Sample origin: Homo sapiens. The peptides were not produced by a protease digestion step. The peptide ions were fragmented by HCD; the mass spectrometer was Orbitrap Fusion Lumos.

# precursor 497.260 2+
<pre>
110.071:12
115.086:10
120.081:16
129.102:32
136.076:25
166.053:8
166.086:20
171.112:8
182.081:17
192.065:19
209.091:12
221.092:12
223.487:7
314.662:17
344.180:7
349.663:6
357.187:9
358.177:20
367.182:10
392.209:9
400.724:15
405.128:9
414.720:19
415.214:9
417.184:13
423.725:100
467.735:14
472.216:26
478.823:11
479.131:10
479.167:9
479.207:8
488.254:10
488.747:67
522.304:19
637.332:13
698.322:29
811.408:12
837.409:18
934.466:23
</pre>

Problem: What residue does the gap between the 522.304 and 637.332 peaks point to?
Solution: The spacing comes out at 115.028. That corresponds to aspartate (D), residue mass 115.027.

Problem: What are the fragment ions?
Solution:
- 166.086: y1
- 522.304: y4
- 637.332: y5
- 837.409: y7
- 357.187: b3
- 472.216: b4
- 314.662: b5^2
- 358.177: b6^2
- 414.720: b7^2
- 698.322: b6-17
- 349.663: b6-17^2
- 811.408: b7-17
- 488.254: parent-18^2
- 488.747: parent-17^2
- 120.081: imm(F)

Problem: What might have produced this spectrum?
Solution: RAEDRSIF
Chance of being right: 0.99
Competing matches: none in contention

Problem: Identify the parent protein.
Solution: Carbamoyl-phosphate synthase [ammonia], mitochondrial (CPS1, P31327), residues 1085 to 1092.

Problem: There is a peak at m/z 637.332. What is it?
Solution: The m/z 637.332 peak is y5, meaning the last 5 residues (DRSIF), charge 1+.

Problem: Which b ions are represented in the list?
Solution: b3, b4, b5, b6 and b7.

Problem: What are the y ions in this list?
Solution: y1, y4, y5 and y7.